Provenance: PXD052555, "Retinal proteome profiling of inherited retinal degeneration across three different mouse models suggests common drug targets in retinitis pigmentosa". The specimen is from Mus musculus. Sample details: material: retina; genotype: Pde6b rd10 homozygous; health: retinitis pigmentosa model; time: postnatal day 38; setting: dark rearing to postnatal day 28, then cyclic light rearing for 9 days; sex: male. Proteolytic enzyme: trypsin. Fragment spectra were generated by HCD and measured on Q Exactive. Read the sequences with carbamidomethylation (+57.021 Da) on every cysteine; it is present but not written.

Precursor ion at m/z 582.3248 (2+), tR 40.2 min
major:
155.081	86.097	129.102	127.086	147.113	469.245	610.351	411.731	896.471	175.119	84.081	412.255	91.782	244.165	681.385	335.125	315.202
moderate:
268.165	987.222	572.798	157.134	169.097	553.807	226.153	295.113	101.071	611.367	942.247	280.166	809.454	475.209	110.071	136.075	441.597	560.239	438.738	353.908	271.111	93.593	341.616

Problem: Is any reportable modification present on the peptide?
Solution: No.

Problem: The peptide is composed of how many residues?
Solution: Its length is 12 residues.

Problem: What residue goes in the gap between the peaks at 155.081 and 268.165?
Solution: Delta = 113.084; match: leucine or isoleucine (L/I) (residue mass 113.084).

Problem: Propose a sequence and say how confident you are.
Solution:
  GPLSQAPTPAPK	0.99

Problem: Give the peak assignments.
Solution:
84.081,K-NH3 immonium
86.097,L/I immonium
101.071,Q immonium
127.086,a2
129.102,y1-H2O
147.113,y1
155.081,b2
169.097,int(AP)
226.153,y2-H2O
244.165,y2
268.165,b3
315.202,y3
412.255,y4
553.807,y11²⁺
610.351,y6
681.385,y7
809.454,y8